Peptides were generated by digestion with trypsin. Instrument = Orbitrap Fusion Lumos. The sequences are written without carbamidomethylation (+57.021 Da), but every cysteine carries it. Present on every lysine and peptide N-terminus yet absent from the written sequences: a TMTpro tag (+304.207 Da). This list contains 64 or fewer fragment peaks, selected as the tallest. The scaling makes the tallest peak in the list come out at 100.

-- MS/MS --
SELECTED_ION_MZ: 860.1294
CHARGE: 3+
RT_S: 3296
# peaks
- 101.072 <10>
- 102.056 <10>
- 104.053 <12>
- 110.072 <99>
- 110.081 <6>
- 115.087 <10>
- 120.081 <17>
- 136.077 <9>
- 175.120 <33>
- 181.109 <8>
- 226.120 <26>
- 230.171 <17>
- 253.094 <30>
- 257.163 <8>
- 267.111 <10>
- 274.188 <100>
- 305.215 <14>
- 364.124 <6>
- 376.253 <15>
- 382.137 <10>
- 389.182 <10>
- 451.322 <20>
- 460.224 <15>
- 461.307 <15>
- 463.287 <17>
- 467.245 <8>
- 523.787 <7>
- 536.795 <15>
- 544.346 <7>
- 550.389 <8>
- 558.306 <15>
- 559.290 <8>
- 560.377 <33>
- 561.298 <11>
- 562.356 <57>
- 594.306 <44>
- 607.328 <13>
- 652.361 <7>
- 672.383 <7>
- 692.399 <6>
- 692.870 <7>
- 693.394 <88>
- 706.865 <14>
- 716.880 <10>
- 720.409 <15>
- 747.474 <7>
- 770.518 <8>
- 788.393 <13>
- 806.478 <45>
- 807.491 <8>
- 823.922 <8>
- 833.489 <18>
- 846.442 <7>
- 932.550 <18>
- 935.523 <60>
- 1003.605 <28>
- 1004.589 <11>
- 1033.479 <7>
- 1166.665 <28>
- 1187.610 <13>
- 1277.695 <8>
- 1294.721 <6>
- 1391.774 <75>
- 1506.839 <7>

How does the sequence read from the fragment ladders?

The precursor at m/z 860.1294, charge 3+, has a neutral mass of 2577.366 Da.

Beginning at water plus a proton (19.018), read the y ions from the C-terminus:
y1 175.120: +156.102 = R
y2 274.188: +99.068 = V
y ion 607.328: +333.140 = possibly F + W (order not shown)
y ion 720.409: +113.081 = L/I
y ion 833.489: +113.080 = L/I
y ion 932.550: +99.061 = V
y ion 1003.605: +71.055 = A
y ion 1166.665: +163.060 = Y
y ion 1294.721: +128.056 = Q
y ion 1391.774: +97.053 = P
Between the last y ion and the whole peptide (MH+): 1186.60 = a stretch that the mass alone does not identify

We read the b series from the N-terminus, starting from a proton (1.007):
b1 376.253: +375.246 = A with the terminal +304.21
b2 463.287: +87.034 = S
b3 562.356: +99.069 = V
b4 693.394: +131.038 = M
b5 806.478: +113.084 = L/I
b6 935.523: +129.045 = E
b8 1187.610: +252.087 = possibly D + H (order not shown)

So far the sequence reads ASVMLE[gap 252.087]PQYAVLL[gap 333.140]VR, with masses in place of the unread parts. Mass does not tell L from I, so L stands for either.

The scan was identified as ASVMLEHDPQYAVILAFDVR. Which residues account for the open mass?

252.087 = HD (calculated 252.086)
333.140 = AFD (calculated 333.132)
The peptide's calculated mass is 2577.359 Da.

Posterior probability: 99%
Ion assignments:
* 175.120 = y1 +R
* 274.188 = y2 +V
* 607.328 = y5 +AFD
* 720.409 = y6 +L
* 833.489 = y7 +I
* 932.550 = y8 +V
* 1003.605 = y9 +A
* 1166.665 = y10 +Y
* 1294.721 = y11 +Q
* 1391.774 = y12 +P
* 376.253 = b1 +A
* 463.287 = b2 +S
* 562.356 = b3 +V
* 693.394 = b4 +M
* 806.478 = b5 +L
* 935.523 = b6 +E
* 536.795 = b7²⁺ +H
* 1187.610 = b8 +D
* 594.306 = b8²⁺
* 706.865 = b10²⁺ +PQ
* 788.393 = b11²⁺ +Y
* 823.922 = b12²⁺ +A
* 257.163 = y2-NH3
* 1277.695 = y11-NH3
* 544.346 = b3-H2O
* 226.120 = internal PQ
* 253.094 = internal HD
* 267.111 = internal EH
* 364.124 = internal EHD-H2O
* 382.137 = internal EHD
* 389.182 = internal PQY
* 460.224 = internal PQYA
* 559.290 = internal PQYAV
* 101.072 = imm. Q
* 102.056 = imm. E
* 104.053 = imm. M
* 110.072 = imm. H
* 120.081 = imm. F
* 136.077 = imm. Y
* 305.215 = intact tag